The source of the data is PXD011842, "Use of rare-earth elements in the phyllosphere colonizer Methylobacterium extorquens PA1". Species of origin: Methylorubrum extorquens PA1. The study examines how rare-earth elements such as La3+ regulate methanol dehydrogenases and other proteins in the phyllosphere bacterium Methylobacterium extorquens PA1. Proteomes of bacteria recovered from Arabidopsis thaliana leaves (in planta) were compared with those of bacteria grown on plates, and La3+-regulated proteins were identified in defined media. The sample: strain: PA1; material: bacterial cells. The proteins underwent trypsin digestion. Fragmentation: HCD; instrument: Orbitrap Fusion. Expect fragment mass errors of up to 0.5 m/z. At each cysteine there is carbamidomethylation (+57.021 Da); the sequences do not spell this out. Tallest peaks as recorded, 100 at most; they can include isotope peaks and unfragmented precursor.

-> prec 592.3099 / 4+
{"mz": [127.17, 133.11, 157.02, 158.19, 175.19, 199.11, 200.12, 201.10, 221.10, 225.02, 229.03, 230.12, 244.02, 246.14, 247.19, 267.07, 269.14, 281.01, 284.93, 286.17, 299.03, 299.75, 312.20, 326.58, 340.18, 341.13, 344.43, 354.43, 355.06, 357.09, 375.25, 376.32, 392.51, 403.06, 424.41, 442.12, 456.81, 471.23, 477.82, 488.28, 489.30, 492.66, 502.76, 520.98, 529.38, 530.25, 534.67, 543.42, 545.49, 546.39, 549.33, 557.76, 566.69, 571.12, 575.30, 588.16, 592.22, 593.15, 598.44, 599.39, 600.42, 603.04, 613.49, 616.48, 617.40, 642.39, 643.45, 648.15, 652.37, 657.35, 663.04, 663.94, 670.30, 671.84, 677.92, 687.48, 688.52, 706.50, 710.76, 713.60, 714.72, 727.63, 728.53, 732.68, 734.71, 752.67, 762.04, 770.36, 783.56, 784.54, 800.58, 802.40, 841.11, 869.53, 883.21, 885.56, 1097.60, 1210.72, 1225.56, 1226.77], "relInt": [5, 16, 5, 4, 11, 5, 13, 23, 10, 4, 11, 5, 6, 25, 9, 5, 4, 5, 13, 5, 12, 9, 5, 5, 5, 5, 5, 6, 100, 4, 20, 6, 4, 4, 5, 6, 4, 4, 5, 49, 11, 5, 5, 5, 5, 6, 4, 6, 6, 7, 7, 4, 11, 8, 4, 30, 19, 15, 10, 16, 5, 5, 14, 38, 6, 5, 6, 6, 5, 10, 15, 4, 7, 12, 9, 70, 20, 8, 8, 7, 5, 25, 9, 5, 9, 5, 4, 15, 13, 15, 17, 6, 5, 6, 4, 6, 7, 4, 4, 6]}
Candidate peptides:
  VEGPWDIHYIDQLLAQLEAR - confident, 99%
Precursor mass error: +1.6 ppm | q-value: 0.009 | From protein: CoA ester lyase (BK022_25435, A0A1S1NV59) | Protein positions: 125-144 | Residues the ladder does not order: V1-E2, G3-Y9, D11-Q12
Interpreted peaks: 175.19: y1+ +R, 246.14: y2+ +A, 375.25: y3+ +E, 488.28: y4+ +L, 616.48: y5+ +Q, 687.48: y6+ +A, 800.58: y7+ +L, 229.03: b2+ +VE, 1097.60: b9+, 1210.72: b10+ +I, 727.63: b12++ +DQ, 598.44: y5-H2O+, 599.39: y5-NH3+, 201.10: a2+, 588.16: precursor-H2O++++, 376.32: y3+ iso1, 489.30: y4+ iso1, 600.42: y5-NH3+ iso1, 617.40: y5+ iso1, 688.52: y6+ iso1